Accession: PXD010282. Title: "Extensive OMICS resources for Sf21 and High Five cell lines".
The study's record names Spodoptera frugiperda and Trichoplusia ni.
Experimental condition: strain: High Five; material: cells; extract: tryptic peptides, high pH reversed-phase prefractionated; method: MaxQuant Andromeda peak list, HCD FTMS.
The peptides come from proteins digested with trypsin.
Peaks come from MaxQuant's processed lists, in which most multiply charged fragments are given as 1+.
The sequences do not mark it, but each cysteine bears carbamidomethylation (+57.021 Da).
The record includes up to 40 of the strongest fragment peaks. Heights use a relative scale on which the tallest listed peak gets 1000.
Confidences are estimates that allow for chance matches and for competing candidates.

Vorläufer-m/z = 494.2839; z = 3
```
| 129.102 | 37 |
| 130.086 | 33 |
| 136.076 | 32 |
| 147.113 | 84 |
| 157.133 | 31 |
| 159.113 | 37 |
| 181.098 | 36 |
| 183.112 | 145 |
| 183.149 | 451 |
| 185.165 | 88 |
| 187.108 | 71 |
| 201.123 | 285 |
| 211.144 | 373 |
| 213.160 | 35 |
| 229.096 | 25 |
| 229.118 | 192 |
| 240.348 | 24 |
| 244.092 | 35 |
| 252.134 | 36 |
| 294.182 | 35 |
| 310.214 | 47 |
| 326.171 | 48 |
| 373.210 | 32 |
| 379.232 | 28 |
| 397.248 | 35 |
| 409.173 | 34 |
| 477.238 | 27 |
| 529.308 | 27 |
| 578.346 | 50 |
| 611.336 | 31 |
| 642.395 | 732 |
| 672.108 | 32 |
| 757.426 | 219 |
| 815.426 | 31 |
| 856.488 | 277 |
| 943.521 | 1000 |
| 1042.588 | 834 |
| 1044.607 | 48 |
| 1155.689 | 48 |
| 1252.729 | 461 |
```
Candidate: LDPLVSVDLRPEK (prob. 0.99)
PTMs: none
Error: +0.1 ppm
Bond coverage: 10 of 12
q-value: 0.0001
Assignments: 943.521 [y(8)]; 1042.588 [y(9)]; 642.395 [y(5)]; 1252.729 [y(11)]; 183.149 [internal PL-CO]; 211.144 [internal PL]; 201.123 [a(2)]; 856.488 [y(7)]; 757.426 [y(6)]; 229.118 [b(2)]; 185.165 [internal LV-CO]; 147.113 [y(1)]; 187.108 [y(3)++]; 578.346 [y(10)++]; 1155.689 [y(10)]; 326.171 [b(3)]; 310.214 [internal PLV]; 129.102 [y(1)-H2O]; 397.248 [internal PLVS]; 213.160 [internal LV]; 130.086 [y(1)-NH3]; 373.210 [y(3)]; 611.336 [internal PLVSVD]; 529.308 [y(4)]